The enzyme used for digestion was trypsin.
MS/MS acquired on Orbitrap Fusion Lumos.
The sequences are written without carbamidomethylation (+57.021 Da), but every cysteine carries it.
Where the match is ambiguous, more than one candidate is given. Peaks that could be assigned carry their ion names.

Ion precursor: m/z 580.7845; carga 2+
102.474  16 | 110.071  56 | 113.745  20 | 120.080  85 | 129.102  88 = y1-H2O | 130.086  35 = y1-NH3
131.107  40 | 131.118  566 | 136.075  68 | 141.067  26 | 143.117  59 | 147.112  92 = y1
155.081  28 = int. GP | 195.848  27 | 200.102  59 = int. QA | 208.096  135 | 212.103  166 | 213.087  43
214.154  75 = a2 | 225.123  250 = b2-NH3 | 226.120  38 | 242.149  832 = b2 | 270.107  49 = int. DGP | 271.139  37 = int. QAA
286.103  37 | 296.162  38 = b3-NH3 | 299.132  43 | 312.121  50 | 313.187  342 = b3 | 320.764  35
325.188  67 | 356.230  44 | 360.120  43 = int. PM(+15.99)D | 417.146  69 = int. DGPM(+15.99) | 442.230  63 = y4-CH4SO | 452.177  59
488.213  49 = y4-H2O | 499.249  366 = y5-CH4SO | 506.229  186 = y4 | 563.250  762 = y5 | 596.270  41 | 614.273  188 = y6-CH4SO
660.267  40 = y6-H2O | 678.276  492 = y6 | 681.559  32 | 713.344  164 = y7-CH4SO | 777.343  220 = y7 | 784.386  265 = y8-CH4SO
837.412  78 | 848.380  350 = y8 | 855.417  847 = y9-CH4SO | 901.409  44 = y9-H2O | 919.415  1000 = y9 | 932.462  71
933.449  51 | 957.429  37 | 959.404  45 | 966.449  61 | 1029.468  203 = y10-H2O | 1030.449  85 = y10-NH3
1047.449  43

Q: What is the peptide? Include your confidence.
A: LQAAVDGPM(+15.99)DK, probability 99%